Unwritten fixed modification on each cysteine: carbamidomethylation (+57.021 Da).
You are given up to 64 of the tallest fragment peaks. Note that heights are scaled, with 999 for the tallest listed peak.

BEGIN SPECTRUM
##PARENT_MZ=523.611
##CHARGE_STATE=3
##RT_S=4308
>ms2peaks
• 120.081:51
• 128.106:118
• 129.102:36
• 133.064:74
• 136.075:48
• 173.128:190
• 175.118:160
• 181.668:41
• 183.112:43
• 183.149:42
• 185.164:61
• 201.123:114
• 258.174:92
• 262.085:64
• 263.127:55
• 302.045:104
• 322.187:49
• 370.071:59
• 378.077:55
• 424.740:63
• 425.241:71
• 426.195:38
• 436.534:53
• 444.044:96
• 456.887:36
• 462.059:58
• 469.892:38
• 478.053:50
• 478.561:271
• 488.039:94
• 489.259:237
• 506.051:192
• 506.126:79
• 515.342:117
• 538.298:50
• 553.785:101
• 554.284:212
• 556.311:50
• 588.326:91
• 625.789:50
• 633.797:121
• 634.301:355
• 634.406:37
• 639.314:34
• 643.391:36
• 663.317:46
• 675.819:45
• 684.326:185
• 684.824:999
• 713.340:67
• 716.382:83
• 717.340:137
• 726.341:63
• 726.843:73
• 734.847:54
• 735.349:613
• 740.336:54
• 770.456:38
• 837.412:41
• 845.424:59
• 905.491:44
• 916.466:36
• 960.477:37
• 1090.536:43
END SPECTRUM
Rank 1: QSVVAAPAEQVWQR
Confidence in the match: 90%
PTMs: none | Calculated monoisotopic mass: 1567.8107 Da | Backbone bonds with an ion: 7 of 13 | Source protein: Ligand-binding SRPBCC domain-containing protein (Rv1443c, O06816) | Residues: 13-26 | Species: Mycobacterium tuberculosis
Peak labels: 175.118 y1, 489.259 y3, 588.326 y4, 716.382 y5, 845.424 y6, 916.466 y7, 556.311 b6, 538.298 b6-H2O

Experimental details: Sample organism: Mycobacterium tuberculosis H37Rv. Peptides were generated by digestion with trypsin. The mass spectrometer used for acquisition was Orbitrap Eclipse.